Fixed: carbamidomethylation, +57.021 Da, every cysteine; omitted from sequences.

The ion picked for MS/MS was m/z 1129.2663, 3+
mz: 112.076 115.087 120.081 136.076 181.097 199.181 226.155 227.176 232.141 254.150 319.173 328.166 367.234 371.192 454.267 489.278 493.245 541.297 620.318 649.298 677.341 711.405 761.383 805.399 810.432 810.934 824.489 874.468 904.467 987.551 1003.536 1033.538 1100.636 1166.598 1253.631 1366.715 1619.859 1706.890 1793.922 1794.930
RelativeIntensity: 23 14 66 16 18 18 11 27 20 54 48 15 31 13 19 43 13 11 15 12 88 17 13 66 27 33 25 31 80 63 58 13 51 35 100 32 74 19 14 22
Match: LIIEQGGLYLPTFFSSPK(+27.99)ISYVVQGMGISGR
Assignment confidence: 0.90
Molecular formula: C157H245N37O44S
Matched intensity: 89%
Ions assigned:
1253.631 y12
677.341 y7
904.467 y9
1619.859 y15
805.399 y8
120.081 imm F
987.551 b9
1003.536 y10
254.150 int. PK(+27.99)
1100.636 b10
319.173 y3
489.278 y5
1166.598 y11
810.934 y15^2+ iso1
1366.715 y13
367.234 int. PK(+27.99)I
810.432 y15^2+
227.176 b2
824.489 b8
1794.930 y17 iso1
232.141 y2
454.267 int. SPK(+27.99)I
1706.890 y16
199.181 a2
711.405 b7
136.076 imm Y
620.318 y6
1793.922 y17
371.192 int. IEQ
493.245 int. PTFF
226.155 int. PK(+27.99)-CO

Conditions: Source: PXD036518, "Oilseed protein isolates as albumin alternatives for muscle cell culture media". Sample conditions: organism: Brassica napus; material: rapeseed protein isolate; extract: alkaline extraction, acid precipitation, soluble at pH 7.2, ultrafiltration 3 kDa. Digestion of the proteins employed trypsin. Note that the data were acquired on Orbitrap Exploris 480 with HCD fragmentation.